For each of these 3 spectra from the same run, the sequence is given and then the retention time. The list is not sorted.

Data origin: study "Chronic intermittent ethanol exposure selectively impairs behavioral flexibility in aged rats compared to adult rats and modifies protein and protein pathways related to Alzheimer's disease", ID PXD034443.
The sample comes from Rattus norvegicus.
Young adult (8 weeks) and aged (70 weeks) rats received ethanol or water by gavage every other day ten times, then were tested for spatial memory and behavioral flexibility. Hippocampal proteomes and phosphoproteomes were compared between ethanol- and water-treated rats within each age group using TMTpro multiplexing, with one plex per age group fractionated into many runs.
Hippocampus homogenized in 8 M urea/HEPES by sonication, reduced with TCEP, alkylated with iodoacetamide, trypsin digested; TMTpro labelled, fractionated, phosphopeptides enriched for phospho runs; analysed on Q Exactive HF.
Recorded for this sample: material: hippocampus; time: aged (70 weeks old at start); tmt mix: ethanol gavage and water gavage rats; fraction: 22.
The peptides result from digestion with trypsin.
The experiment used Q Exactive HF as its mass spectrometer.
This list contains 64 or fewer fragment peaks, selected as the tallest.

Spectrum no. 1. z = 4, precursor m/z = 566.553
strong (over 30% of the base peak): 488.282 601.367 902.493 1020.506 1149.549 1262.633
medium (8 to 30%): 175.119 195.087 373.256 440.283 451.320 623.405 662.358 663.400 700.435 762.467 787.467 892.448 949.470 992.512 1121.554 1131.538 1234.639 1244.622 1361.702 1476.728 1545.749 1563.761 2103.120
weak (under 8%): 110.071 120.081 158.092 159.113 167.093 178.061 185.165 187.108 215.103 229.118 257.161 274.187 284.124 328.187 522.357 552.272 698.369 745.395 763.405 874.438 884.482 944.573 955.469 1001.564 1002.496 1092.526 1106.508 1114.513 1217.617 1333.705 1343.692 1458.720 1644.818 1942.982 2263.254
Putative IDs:
1) [TMTpro]-GHYTEGAELVDSVLDVVR	98%
Fragment assignments: 110.07 [immonium H], 158.09 [y1-NH3], 159.11 [internal SV-CO], 175.12 [y1], 187.11 [internal SV], 215.10 [internal VD], 229.12 [internal LD], 257.16 [y2-NH3], 274.19 [y2], 328.19 [internal LVD], 373.26 [y3], 488.28 [y4], 601.37 [y5], 662.36 [b3], 700.44 [y6], 745.40 [b4-H2O], 763.41 [b4], 787.47 [y7], 874.44 [b5-H2O], 884.48 [y8-H2O], 892.45 [b5], 902.49 [y8], 949.47 [b6], 992.51 [a7], 1001.56 [y9], 1002.50 [b7-H2O], 1020.51 [b7], 1121.55 [a8], 1131.54 [b8-H2O], 1149.55 [b8], 1234.64 [a9], 1244.62 [b9-H2O], 1262.63 [b9], 1333.71 [a10], 1343.69 [b10-H2O], 1361.70 [b10], 1458.72 [b11-H2O], 1476.73 [b11], 1545.75 [b12-H2O], 1563.76 [b12], 1644.82 [b13-H2O]
RT: 75.9 min

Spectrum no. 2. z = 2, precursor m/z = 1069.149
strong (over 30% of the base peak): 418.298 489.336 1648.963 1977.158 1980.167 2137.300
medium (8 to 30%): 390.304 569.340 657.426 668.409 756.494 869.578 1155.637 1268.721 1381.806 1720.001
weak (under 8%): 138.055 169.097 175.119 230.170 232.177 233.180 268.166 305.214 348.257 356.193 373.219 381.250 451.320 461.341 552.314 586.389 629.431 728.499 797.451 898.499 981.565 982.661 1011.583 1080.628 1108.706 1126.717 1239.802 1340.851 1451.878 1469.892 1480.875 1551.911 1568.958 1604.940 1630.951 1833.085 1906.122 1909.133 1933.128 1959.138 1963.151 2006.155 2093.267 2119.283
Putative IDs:
1) [TMTpro]-LAPAVLLSGLTEVPVPTR	99%
Fragment assignments: 169.10 [internal AP], 175.12 [y1], 268.17 [internal PAV], 305.21 [whole tag], 356.19 [y3-NH3], 373.22 [y3], 381.25 [internal PAVL], 390.30 [a1], 418.30 [b1], 461.34 [a2], 489.34 [b2], 552.31 [y5-NH3], 569.34 [y5], 586.39 [b3], 629.43 [a4], 657.43 [b4], 668.41 [y6], 728.50 [a5], 756.49 [b5], 797.45 [y7], 869.58 [b6], 898.50 [y8], 982.66 [b7], 1011.58 [y9], 1108.71 [b9-H2O], 1126.72 [b9], 1155.64 [y11], 1239.80 [b10], 1268.72 [y12], 1340.85 [b11], 1381.81 [y13], 1451.88 [b12-H2O], 1469.89 [b12], 1480.88 [y14], 1551.91 [y15], 1568.96 [b13], 1630.95 [y16-H2O], 1648.96 [y16], 1720.00 [y17], 2137.30 [p]
RT: 101.3 min

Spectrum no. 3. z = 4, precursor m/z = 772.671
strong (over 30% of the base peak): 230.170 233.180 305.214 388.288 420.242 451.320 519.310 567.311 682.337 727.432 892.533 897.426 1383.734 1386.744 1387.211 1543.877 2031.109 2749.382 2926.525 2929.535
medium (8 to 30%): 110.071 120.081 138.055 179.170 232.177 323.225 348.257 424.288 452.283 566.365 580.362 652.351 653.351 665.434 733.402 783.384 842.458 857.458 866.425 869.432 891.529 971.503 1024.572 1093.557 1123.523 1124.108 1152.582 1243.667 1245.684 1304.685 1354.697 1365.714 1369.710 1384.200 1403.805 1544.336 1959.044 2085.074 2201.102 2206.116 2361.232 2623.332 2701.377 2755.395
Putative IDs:
1) [TMTpro]-FDDTNPEK[TMTpro]EK[TMTpro]EDFEK[TMTpro]	99%
Fragment assignments: 120.08 [immonium F], 305.21 [whole tag], 424.29 [a1], 451.32 [y1], 452.28 [b1], 567.31 [b2], 580.36 [y2], 682.34 [b3], 727.43 [y3], 783.38 [b4], 842.46 [y4], 869.43 [a5], 897.43 [b5], 971.50 [y5], 1123.52 [b7], 1403.81 [y6], 1544.34 [p 2+], 2361.23 [b12]
RT: 55.0 min